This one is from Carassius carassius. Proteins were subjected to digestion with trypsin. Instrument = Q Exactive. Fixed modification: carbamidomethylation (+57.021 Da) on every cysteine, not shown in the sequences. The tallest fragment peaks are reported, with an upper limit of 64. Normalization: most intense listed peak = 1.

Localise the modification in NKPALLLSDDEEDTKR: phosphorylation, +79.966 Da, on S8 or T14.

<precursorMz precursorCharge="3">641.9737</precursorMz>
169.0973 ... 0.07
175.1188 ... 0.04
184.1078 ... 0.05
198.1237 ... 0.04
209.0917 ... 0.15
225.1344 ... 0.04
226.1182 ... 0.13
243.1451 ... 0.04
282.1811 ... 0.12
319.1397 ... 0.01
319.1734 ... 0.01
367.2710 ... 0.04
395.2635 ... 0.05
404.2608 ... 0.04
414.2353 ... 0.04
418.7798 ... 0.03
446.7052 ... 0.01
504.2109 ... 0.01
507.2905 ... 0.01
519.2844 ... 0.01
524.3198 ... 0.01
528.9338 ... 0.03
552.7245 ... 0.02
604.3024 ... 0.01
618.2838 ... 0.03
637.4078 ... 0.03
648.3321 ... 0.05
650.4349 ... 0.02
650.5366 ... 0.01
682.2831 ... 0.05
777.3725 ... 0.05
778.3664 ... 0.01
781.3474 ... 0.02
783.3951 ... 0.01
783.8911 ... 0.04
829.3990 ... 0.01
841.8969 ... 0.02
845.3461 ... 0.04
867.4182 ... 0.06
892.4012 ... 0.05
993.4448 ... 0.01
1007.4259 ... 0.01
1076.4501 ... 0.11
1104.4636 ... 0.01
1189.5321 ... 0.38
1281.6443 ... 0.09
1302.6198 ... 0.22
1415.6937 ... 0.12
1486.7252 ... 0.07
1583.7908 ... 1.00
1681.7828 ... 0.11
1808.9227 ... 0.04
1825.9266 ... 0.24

The modification lies on S8, hence NKPALLLS(+79.97)DDEEDTKR. The assignment to S8 agrees with y5 at 648.3321, y6 at 777.3725 and y7 at 892.4012, while the assignment to T14 does not.

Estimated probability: 99%
Annotated peaks: 169.0973 is int PA, 175.1188 is y1, 225.1344 is b2-H2O, 226.1182 is b2-NH3, 243.1451 is b2, 282.1811 is int PAL, 395.2635 is int PALL, 404.2608 is y3, 446.7052 is y7²⁺, 504.2109 is y8²⁺, 507.2905 is b5-NH3, 519.2844 is y4, 524.3198 is b5, 637.4078 is b6, 648.3321 is y5, 777.3725 is y6, 892.4012 is y7, 1007.4259 is y8, 1076.4501 is y9-H3PO4, 1189.5321 is y10-H3PO4, 1302.6198 is y11-H3PO4, 1415.6937 is y12-H3PO4, 1486.7252 is y13-H3PO4, 1583.7908 is y14-H3PO4, 1681.7828 is y14